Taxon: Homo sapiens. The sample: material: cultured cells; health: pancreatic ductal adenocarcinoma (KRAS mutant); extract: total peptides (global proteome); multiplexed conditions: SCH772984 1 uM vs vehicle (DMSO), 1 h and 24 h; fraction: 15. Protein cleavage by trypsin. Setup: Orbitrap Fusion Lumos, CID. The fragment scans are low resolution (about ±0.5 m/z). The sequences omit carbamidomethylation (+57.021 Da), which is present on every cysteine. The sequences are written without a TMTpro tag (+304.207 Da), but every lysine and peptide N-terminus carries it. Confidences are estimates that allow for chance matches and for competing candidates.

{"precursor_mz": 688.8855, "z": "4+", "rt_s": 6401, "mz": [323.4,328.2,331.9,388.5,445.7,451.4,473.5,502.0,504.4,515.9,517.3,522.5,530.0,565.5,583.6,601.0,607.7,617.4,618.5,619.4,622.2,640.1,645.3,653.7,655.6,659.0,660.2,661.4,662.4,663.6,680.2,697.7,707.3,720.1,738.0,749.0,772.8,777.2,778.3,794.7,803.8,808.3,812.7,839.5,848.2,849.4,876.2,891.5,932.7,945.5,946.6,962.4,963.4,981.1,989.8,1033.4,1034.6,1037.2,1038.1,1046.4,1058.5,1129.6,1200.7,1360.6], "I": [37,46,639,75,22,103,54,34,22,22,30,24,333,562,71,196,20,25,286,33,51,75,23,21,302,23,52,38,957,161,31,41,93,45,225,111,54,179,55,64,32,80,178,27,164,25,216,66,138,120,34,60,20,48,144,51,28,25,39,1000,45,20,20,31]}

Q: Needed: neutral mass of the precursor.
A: Neutral mass = 4 × (m/z − 1.00728) = 2751.513 Da.

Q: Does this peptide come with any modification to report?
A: None.

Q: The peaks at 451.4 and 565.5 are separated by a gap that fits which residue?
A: With a residue mass of 114.0, asparagine (N) matches the gap of 114.1.

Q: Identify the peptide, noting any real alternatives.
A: LTVPDDIAANCIYLNIPNK (prob. 99%)

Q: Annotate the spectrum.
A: y3(2+) 331.9, y1 451.4, b7(2+) 530.0, y2 565.5, b9(2+) 601.0, b3 618.5, b3 isotope 619.4, y3 662.4, y3 isotope 663.6, y9(2+) 720.1, b11(2+) 738.0, y10(2+) 777.2, y11(2+) 812.7, y12(2+) 848.2, b13(2+) 876.2, b14(2+) 932.7, b6 945.5, b6 isotope 946.6, b15(2+) 989.8, b16(2+) 1046.4, b7 1058.5, b8 1129.6, b9 1200.7

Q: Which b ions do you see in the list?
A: b3, b6, b7, b8, b9, b11, b13, b14, b15 and b16.

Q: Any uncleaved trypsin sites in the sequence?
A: The peptide contains none.